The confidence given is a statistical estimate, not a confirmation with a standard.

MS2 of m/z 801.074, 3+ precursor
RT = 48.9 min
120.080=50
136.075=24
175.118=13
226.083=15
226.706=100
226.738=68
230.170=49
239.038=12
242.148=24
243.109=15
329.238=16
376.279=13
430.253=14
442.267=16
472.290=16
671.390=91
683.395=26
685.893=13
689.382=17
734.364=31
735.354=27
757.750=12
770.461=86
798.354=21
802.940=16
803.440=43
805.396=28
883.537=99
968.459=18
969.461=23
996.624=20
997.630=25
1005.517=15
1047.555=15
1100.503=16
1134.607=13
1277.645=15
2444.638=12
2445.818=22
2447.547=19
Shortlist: {"(tmt)-VLNDVLLQNMYAGFAGSM(ox)GR": "85%", "(tmt)-VLNDVLLQNM(ox)YAGFAGSMGR": "5%"}
Modifications: a TMT 6/10/11-plex tag on the N-terminus and oxidation on M18 | Elemental formula: C102[13C]4H170N27[15N]O31S2 | Monoisotopic mass: 2400.2133 Da | Matched intensity: 51% | Cleavages seen: 7 of 19 | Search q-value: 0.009 | Order taken from the database: L2-D4, Q8-A12, G13-G19
Ion assignments, assuming the first:
| m/z | ion |
|---|---|
| 883.54 | b_6 |
| 671.39 | b_4 |
| 770.46 | b_5 |
| 120.08 | immonium F |
| 230.17 | tag ion |
| 734.36 | y_8-CH4SO |
| 805.40 | y_9-CH4SO |
| 735.35 | y_8-CH4SO M+1 |
| 997.63 | b_7 M+1 |
| 136.08 | immonium Y |
| 798.35 | y_8 |
| 996.62 | b_7 |
| 968.46 | y_10-CH4SO |
| 329.24 | b_1 |
| 175.12 | y_1 |

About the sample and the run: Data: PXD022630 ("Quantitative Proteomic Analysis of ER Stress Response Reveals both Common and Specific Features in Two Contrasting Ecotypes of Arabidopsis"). Species sampled: Arabidopsis thaliana. Recorded for this sample: material: whole seedlings. Cleavage enzyme: trypsin. Fragmentation by HCD; spectra measured on Q Exactive.